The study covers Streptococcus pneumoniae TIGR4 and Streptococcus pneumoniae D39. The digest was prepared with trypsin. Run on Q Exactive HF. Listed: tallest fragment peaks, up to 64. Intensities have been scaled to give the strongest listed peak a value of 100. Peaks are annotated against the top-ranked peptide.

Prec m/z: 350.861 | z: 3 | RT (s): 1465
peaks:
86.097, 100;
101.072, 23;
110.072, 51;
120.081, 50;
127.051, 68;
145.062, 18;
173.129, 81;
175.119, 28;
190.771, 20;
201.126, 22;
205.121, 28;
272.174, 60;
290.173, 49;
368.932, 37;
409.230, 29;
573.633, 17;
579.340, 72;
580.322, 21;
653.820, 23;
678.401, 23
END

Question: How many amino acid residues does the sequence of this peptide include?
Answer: A total of 10 residues.

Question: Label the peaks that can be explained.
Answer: {"175.12": "y1", "272.17": "y2", "409.23": "y3", "205.12": "y3^2", "579.34": "y5", "290.17": "y5^2", "678.40": "y6", "145.06": "a2", "173.13": "int SI-CO", "201.13": "int SI", "86.10": "imm L/I", "110.07": "imm H"}

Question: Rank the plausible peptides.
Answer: GDSIVGLHPR
Match probability: 0.99